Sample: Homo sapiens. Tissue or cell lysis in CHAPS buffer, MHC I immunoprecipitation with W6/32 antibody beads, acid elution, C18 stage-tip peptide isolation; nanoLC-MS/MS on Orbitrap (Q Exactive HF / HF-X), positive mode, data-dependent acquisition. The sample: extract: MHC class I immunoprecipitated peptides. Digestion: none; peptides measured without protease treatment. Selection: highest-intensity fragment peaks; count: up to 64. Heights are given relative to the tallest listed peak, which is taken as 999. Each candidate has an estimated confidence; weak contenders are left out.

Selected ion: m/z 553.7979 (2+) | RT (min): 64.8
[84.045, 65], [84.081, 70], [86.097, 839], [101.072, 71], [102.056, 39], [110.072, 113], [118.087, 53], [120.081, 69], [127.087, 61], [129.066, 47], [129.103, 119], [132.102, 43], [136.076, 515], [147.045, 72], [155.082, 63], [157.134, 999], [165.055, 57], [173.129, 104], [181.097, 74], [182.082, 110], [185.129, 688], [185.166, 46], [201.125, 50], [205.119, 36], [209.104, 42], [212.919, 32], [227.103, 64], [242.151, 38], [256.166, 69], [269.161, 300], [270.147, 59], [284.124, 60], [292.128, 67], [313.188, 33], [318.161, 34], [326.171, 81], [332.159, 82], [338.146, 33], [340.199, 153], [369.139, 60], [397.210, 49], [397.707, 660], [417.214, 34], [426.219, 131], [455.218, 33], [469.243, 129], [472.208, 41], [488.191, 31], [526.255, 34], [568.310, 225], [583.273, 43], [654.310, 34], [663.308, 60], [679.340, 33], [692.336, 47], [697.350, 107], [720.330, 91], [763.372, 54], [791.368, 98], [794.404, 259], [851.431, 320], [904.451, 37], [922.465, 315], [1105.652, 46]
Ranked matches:
1) ALAGPEVEAHL: 99%
Mods: none; Chemical formula: C49H79N13O16; Explained intensity: 74%; Bonds covered: 9 of 10; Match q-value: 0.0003; Protein match: N-glycosylase/DNA lyase (OGG1, O15527); Organism: Homo sapiens; Measured neutral mass: 1105.581 Da; Residues whose order the peaks leave open: A1-L2
Peak assignments: y1 +L (132.102), y2 +H (269.161), y3 +A (340.199), y4 +E (469.243), y5 +V (568.310), y6 +E (697.350), y7 +P (794.404), y7(2+) (397.707), y8 +G (851.431), y8(2+) (426.219), y9 +A (922.465), b2 +AL (185.129), b3 +A (256.166), b4 +G (313.188), y6-H2O (679.340), y8-H2O(2+) (417.214), y9-H2O (904.451), a2 (157.134), int(AG-CO) (101.072), int(GP-CO) (127.087), int(AG) (129.066), int(GP) (155.082), int(AH) (209.104), int(PE) (227.103), int(LAG) (242.151), int(GPE) (284.124), int(PEV) (326.171), int(EAH) (338.146), int(PEVE) (455.218), int(PEVEA) (526.255), int(PEVEAH) (663.308), immonium E-H2O (84.045), immonium L/I (86.097), immonium E (102.056), immonium H (110.072)